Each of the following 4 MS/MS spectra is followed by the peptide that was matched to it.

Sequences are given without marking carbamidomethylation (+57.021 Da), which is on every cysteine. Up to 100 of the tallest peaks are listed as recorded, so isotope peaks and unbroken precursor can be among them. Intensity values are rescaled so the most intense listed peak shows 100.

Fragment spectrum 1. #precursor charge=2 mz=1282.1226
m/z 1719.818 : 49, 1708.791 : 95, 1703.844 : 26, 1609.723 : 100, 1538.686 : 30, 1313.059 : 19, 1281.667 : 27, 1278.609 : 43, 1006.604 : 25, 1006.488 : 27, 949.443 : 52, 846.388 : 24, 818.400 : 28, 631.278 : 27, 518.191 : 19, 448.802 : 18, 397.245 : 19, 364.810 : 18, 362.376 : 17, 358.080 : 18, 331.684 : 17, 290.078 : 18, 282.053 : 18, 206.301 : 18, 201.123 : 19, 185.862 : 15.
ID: VTIEDPSIVAEMDTIMANVETER [90%]
Peak assignments: 201.123 [b2]; 397.245 [internal PSIV]; 818.400 [y7]; 846.388 [y15-NH3^2]; 949.443 [y8]; 1278.609 [y11]; 1538.686 [y13]; 1609.723 [y14]; 1708.791 [y15]

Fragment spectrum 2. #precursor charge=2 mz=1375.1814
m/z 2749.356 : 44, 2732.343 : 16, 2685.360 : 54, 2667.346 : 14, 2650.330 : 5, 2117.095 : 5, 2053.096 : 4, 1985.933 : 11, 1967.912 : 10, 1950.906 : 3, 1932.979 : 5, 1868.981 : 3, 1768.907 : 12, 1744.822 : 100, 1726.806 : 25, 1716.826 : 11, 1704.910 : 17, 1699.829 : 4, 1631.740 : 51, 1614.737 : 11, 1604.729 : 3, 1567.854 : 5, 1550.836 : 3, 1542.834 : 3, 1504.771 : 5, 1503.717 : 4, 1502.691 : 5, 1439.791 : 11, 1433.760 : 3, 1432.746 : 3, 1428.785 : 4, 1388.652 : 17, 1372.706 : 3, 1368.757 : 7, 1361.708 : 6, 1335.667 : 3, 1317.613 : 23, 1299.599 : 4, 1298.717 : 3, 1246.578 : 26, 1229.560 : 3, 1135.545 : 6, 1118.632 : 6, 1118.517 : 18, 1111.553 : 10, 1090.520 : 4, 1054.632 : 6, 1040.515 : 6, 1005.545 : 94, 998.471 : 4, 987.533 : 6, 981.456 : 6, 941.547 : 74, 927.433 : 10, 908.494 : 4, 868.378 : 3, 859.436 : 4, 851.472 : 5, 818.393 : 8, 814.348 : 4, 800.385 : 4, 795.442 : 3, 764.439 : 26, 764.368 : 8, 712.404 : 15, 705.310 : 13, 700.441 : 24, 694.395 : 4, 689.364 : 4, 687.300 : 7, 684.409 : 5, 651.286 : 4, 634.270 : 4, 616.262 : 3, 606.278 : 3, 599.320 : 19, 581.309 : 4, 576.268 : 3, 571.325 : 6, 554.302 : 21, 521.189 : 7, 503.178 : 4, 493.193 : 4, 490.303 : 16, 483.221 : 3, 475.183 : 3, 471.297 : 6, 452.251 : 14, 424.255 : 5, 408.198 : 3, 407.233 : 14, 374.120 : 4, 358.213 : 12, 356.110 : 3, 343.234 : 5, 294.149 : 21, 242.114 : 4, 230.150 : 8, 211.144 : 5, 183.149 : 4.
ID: EEDFIALYHQAANEIPGSPIFIM(ox)K [99%]
Peak assignments: 183.149 [internal IP-CO]; 211.144 [internal IP]; 230.150 [y2-CH4SO]; 242.114 [internal PGS]; 294.149 [y2]; 343.234 [y3-CH4SO]; 356.110 [b3-H2O]; 358.213 [internal PIF]; 374.120 [b3]; 407.233 [y3]; 408.198 [internal FIM(ox)]; 452.251 [internal PGSPI]; 471.297 [internal PIFI]; 490.303 [y4-CH4SO]; 493.193 [a4]; 503.178 [b4-H2O]; 521.189 [b4]; 554.302 [y4]; 599.320 [internal PGSPIF]; 606.278 [a5]; 616.262 [b5-H2O]; 634.270 [b5]; 687.300 [b6-H2O]; 700.441 [y6-CH4SO]; 705.310 [b6]; 764.439 [y6]; 800.385 [b7-H2O]; 818.393 [b7]; 851.472 [y7]; 908.494 [y8]; 941.547 [y9-CH4SO]; 981.456 [b8]; 987.533 [y9-H2O]; 1005.545 [y9]; 1054.632 [y10-CH4SO]; 1090.520 [a9]; 1118.517 [b9]; 1118.632 [y10]; 1229.560 [b10-NH3]; 1246.578 [b10]; 1299.599 [b11-H2O]; 1317.613 [b11]; 1361.708 [y12]; 1368.757 [y13-CH4SO]; 1388.652 [b12]; 1432.746 [y13]; 1433.760 [y13+i]; 1439.791 [y14-CH4SO]; 1502.691 [b13]; 1567.854 [y15-CH4SO]; 1631.740 [b14]; 1704.910 [y16-CH4SO]; 1716.826 [a15]; 1726.806 [b15-H2O]; 1744.822 [b15]; 1768.907 [y16]; 1967.912 [b18-H2O]; 1985.933 [b18]; 2749.356 [precursor]

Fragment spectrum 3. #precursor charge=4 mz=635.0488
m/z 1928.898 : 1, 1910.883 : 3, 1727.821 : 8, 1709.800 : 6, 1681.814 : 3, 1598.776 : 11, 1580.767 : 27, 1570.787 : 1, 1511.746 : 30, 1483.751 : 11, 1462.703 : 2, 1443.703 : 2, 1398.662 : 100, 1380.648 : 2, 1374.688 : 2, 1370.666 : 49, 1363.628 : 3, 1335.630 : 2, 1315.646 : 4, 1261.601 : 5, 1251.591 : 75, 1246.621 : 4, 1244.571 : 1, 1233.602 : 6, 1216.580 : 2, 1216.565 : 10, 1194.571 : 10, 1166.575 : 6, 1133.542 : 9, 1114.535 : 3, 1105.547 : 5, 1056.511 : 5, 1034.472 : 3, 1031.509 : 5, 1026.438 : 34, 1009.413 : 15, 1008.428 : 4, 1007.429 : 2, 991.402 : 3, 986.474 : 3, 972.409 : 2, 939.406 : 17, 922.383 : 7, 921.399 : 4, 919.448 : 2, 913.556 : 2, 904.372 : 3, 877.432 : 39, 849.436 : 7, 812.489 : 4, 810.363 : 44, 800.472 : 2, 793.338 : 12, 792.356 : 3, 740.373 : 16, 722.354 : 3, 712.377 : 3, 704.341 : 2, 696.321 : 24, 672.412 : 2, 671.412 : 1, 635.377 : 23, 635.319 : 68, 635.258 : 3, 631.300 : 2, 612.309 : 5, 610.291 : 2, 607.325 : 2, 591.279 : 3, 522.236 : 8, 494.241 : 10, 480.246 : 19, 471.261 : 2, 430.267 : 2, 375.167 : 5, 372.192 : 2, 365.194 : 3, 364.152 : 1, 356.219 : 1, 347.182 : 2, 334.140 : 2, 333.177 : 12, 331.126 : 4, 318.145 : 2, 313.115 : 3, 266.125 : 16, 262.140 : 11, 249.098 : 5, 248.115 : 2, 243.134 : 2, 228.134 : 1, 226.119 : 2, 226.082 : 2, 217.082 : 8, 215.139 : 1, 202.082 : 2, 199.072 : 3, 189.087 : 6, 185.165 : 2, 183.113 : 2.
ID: HQVDFIHPGYGFLSENSEFADK [99%]
Peak assignments: 189.087 [internal SE-CO]; 199.072 [internal SE-H2O]; 202.082 [internal NS]; 217.082 [internal SE]; 228.134 [internal QV]; 248.115 [b2-H2O]; 249.098 [b2-NH3]; 262.140 [y2]; 266.125 [b2]; 313.115 [internal SEN-H2O]; 318.145 [internal PGY]; 331.126 [internal SEN]; 333.177 [y3]; 334.140 [internal FAD]; 347.182 [b3-H2O]; 364.152 [internal SEF]; 365.194 [b3]; 375.167 [internal PGYG]; 480.246 [y4]; 522.236 [internal PGYGF]; 591.279 [y5-H2O]; 635.319 [internal PGYGFL]; 696.321 [y6]; 712.377 [a6]; 740.373 [b6]; 792.356 [y7-H2O]; 793.338 [y7-NH3]; 810.363 [y7]; 849.436 [a7]; 877.432 [b7]; 921.399 [y8-H2O]; 922.383 [y8-NH3]; 939.406 [y8]; 1008.428 [y9-H2O]; 1009.413 [y9-NH3]; 1026.438 [y9]; 1031.509 [b9]; 1166.575 [a10]; 1194.571 [b10]; 1251.591 [b11]; 1370.666 [a12]; 1380.648 [b12-H2O]; 1398.662 [b12]; 1483.751 [a13]; 1511.746 [b13]; 1570.787 [a14]; 1580.767 [b14-H2O]; 1598.776 [b14]; 1709.800 [b15-H2O]; 1727.821 [b15]; 1910.883 [y17]; 1928.898 [b17]

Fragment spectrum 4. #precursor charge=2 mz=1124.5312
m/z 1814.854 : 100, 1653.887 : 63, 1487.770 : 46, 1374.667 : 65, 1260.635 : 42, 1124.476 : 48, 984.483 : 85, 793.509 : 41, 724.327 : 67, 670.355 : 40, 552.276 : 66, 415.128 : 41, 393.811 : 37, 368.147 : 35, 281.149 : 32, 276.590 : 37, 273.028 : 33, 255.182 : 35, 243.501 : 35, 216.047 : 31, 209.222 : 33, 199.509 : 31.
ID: TAGGFPDDINYIFLGDYVDR [90%]
Peak assignments: 552.276 [y4]; 724.327 [y6]; 984.483 [y8]; 1260.635 [y10]; 1374.667 [y11]; 1487.770 [y12]; 1814.854 [y15]

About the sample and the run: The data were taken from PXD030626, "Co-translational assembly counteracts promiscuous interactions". The sample was prepared from Saccharomyces cerevisiae. Digested with trypsin. The instrument was Orbitrap Fusion Lumos. Where isotope peaks gave a fragment's charge, it was converted to its singly charged m/z.